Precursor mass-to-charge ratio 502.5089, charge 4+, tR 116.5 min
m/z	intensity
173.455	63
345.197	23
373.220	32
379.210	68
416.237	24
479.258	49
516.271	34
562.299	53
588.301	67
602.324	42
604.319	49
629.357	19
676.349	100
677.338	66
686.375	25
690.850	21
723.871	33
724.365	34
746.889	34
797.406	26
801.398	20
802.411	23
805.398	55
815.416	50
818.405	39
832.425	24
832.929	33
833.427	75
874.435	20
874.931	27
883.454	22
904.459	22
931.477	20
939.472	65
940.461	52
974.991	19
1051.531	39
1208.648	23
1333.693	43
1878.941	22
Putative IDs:
1) MVPAYPEVFRDGLHTFK 99%
Formula: C94H139N23O24S; Explained intensity: 54%; Bond coverage: 12 of 16; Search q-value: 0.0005; Protein match: Pleckstrin homology domain containing, family A member 6 (Plekha6, A0A087WP13); Protein positions: 360-376
What each peak is:
173.455	63	?
345.197	23	c3
373.220	32	?
379.210	68	z3
416.237	24	c4
479.258	49	z8++
516.271	34	z4
562.299	53	?
588.301	67	?
602.324	42	z10++
604.319	49	c10++
629.357	19	z5
676.349	100	c6
677.338	66	?
686.375	25	z6
690.850	21	?
723.871	33	?
724.365	34	?
746.889	34	c13++
797.406	26	?
801.398	20	z7
802.411	23	z7+H
805.398	55	c7
815.416	50	c14++
818.405	39	?
832.425	24	z14++
832.929	33	z14++ isotope
833.427	75	?
874.435	20	?
874.931	27	?
883.454	22	?
904.459	22	c8
931.477	20	?
939.472	65	c16++
940.461	52	?
974.991	19	?
1051.531	39	c9
1208.648	23	?
1333.693	43	z11+H
1878.941	22	?

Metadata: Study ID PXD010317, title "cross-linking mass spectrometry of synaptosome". The sample was sourced from Mus musculus. Experimental condition: run type: fraction series; strain: C57BL/6; material: cerebellum; extract: synaptosome fraction; treatment: DSSO cross-linking; fraction: SCX fraction 19. Proteins were cut into peptides with trypsin. Run on LTQ Orbitrap Elite, fragmented with ETD.